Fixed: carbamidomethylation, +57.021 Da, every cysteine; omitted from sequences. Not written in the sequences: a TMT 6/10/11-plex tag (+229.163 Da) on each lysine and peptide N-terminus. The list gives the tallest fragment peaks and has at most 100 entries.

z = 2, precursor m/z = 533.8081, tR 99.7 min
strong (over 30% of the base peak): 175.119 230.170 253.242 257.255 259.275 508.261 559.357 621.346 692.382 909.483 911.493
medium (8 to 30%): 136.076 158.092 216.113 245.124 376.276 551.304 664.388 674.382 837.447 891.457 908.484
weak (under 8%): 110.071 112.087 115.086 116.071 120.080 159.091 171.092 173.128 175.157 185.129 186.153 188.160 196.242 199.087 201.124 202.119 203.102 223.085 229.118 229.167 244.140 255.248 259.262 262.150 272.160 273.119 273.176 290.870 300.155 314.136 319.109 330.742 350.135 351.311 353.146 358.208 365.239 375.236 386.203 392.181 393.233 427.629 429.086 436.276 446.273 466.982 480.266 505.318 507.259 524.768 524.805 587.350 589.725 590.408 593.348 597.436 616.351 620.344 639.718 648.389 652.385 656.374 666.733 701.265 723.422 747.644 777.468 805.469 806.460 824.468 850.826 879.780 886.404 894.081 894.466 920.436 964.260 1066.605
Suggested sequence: YDLALSR 0.98
Modifications: only the fixed ones | Theoretical neutral mass: 1065.6021 Da | Precursor error: -0.5 ppm | Explained intensity: 40% | Bond coverage: 6 of 6
What each peak is: 175.119 (y(1)), 262.150 (y(2)), 375.236 (y(3)), 446.273 (y(4)), 559.357 (y(5)), 674.382 (y(6)), 393.233 (b(1)), 508.261 (b(2)), 621.346 (b(3)), 692.382 (b(4)), 805.469 (b(5)), 158.092 (y(1)-NH3), 244.140 (y(2)-H2O), 245.124 (y(2)-NH3), 358.208 (y(3)-NH3), 656.374 (y(6)-H2O), 365.239 (a(1)), 480.266 (a(2)), 593.348 (a(3)), 664.388 (a(4)), 777.468 (a(5)), 524.805 (parent-H2O(2+)), 1066.605 (parent), 272.160 (internal-ALS), 300.155 (internal-DLA), 112.087 (R-NH3 immonium), 136.076 (Y immonium), 230.170 (intact tag)

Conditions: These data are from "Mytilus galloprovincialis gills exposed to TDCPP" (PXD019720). Species: Mytilus galloprovincialis. Sample conditions: run type: fraction series; material: gills; mixed conditions: control, solvent control (acetone) and TDCPP 10 µg/L at 7 and 28 days; extract: high pH reversed-phase peptide fraction; fraction: fraction 4. Proteins were cut into peptides with trypsin. Instrument of acquisition: LTQ Orbitrap Elite.